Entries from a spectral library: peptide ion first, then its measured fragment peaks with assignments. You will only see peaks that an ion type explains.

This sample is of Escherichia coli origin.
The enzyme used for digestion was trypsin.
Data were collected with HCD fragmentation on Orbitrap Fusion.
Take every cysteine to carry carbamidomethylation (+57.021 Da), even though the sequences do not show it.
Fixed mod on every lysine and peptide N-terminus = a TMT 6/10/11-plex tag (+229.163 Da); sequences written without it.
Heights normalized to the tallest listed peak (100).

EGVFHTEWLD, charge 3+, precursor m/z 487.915
110.0710	71	imm(H)
116.0340	10	y1-18
120.0804	42	imm(F)
134.0444	53	y1
159.0913	41	imm(W)
359.2183	28	b1
388.2452	9	a2
400.2209	80	b5^2
416.2399	20	b2
441.7395	86	b6-18^2
450.7451	51	b6^2
506.2607	48	b7-18^2
515.2659	42	b7^2
515.3083	50	b3
515.7677	48	b7^2 isotope
599.2994	9	b8-18^2
599.8024	10	b8-18^2 isotope
634.3815	17	a4
662.3761	100	b4
799.4349	16	b5
Confidence: firm, 99%

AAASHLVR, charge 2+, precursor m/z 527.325
110.0712	14	imm(H)
158.0922	5	y1-17
175.1188	50	y1
185.1646	3	int LV-28
213.1596	3	int LV
251.1502	3	int HL
257.1606	7	y2-17
273.2187	10	a1
274.1873	5	y2
301.2135	14	b1
325.1876	19	b5-18^2
334.1929	100	b5^2
338.1822	3	int SHL
344.2556	3	a2
370.2446	4	y3-17
372.2506	11	b2
387.2711	4	y3
390.7349	45	b6^2
415.2927	3	a3
440.2691	12	b7^2
443.2876	13	b3
502.3248	2	a4
507.3035	4	y4-17
512.3124	6	b4-18
518.3198	12	prec-18^2
518.8120	21	prec-17^2
524.3298	4	y4
530.3195	43	b4
594.3356	5	y5-17
611.3619	6	y5
639.3832	11	a5
649.3679	6	b5-18
667.3783	43	b5
682.3989	9	y6
752.4670	5	a6
753.4357	21	y7
780.4622	25	b6
851.5322	3	a7
879.5300	11	b7
Confidence: firm, 99%